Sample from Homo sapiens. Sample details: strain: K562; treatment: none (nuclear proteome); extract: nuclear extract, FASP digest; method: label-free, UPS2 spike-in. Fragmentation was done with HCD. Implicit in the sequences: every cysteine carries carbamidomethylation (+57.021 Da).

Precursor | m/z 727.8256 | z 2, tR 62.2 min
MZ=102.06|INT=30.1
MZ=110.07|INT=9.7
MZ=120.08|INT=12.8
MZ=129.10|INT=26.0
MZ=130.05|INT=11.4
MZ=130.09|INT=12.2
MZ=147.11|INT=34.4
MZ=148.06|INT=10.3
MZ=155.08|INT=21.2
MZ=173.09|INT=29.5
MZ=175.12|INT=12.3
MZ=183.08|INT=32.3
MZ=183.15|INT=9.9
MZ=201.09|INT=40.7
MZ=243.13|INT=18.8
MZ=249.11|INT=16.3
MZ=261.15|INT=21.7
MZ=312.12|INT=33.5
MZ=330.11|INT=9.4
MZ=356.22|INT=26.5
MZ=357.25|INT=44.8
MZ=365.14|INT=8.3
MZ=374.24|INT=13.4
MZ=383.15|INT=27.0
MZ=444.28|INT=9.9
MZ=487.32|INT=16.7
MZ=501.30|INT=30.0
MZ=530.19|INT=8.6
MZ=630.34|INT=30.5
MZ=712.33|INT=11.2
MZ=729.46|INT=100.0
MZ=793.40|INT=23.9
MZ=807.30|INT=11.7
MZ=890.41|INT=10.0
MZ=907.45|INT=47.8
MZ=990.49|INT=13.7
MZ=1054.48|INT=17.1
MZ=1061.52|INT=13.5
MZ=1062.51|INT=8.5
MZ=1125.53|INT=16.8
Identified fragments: 147.11 is y1, 357.25 is y3, 444.28 is y4, 501.30 is y5, 630.34 is y6, 793.40 is y7, 907.45 is y8, 1054.48 is y9, 1125.53 is y10, 201.09 is b2, 129.10 is y1-H2O, 130.09 is y1-NH3, 990.49 is y9-CH4SO, 1061.52 is y10-CH4SO, 183.08 is b2-H2O, 312.12 is b3-H2O, 383.15 is b4-H2O, 530.19 is b5-H2O, 807.30 is b7-H2O, 102.06 is a1, 173.09 is a2
Possible identities:
1. EAEAM[Oxidation]NYEGSPIK (0.99)
From protein: Nucleophosmin (NPM1, P06748) | Location: 61-73 | Organism: Homo sapiens | Order not shown by the fragments: E1-A2, P11-I12